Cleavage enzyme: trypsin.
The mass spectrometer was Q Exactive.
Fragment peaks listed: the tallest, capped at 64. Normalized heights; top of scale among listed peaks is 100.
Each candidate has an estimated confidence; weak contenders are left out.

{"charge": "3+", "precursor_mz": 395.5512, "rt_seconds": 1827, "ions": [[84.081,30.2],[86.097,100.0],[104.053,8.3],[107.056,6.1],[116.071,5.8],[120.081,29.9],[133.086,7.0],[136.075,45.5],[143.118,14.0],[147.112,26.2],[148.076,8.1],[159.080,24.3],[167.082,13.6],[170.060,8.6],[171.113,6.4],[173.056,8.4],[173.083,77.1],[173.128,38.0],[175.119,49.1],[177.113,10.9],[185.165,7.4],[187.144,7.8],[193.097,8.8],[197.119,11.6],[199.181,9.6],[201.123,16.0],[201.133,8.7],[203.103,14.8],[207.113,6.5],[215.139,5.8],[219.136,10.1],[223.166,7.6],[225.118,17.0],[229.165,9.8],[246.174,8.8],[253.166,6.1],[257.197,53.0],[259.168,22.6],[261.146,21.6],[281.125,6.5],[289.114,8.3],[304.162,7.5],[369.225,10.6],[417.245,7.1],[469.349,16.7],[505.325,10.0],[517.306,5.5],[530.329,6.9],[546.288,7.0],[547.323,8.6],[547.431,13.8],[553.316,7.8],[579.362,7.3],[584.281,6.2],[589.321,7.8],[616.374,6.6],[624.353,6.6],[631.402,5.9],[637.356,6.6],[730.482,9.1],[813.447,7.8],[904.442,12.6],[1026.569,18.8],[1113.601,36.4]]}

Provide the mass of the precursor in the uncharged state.
The value is 1183.632 Da, the product of (m/z − 1.00728) and 3.

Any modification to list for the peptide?
Nope.

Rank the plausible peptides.
- ASGRPADILER (very strong)

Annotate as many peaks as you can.
86.097 is imm(L/I), 175.119 is y(1), 304.162 is y(2), 417.245 is y(3), 530.329 is y(4), 813.447 is y(7), 1026.569 is y(9), 1113.601 is y(10)

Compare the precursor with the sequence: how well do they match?
m/z (calc) = 395.5509; error = +0.7 ppm.